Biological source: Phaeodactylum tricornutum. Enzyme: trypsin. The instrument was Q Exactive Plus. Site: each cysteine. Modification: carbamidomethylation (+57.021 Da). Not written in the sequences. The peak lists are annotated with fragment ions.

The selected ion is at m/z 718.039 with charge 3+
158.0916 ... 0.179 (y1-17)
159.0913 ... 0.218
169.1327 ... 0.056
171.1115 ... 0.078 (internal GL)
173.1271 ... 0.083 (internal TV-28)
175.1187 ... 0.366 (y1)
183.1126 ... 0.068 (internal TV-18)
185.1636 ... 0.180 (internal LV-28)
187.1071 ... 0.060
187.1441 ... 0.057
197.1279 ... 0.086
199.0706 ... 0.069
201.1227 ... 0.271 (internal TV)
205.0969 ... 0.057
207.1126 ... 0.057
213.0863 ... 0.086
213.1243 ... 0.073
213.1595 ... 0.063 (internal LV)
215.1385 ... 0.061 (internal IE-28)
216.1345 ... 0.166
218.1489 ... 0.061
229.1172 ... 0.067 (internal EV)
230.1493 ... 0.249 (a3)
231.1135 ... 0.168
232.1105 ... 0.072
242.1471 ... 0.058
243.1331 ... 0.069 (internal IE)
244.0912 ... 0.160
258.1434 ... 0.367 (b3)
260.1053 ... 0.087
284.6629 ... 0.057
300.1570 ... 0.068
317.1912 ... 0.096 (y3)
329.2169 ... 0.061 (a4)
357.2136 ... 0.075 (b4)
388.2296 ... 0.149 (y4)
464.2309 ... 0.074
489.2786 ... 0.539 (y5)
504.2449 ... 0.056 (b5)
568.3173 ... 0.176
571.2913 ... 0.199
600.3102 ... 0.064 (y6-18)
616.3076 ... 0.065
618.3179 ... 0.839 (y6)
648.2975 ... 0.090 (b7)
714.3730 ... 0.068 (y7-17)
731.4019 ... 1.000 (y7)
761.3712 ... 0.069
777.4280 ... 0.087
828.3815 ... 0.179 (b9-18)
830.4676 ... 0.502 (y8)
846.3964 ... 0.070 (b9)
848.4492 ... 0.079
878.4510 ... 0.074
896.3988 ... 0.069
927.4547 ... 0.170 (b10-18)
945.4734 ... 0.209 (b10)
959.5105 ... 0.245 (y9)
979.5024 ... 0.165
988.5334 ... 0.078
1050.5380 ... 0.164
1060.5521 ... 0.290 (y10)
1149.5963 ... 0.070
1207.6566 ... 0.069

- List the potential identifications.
  - SGLVM[+15.9949]SGPTVFTEVIETAAAR, 0.99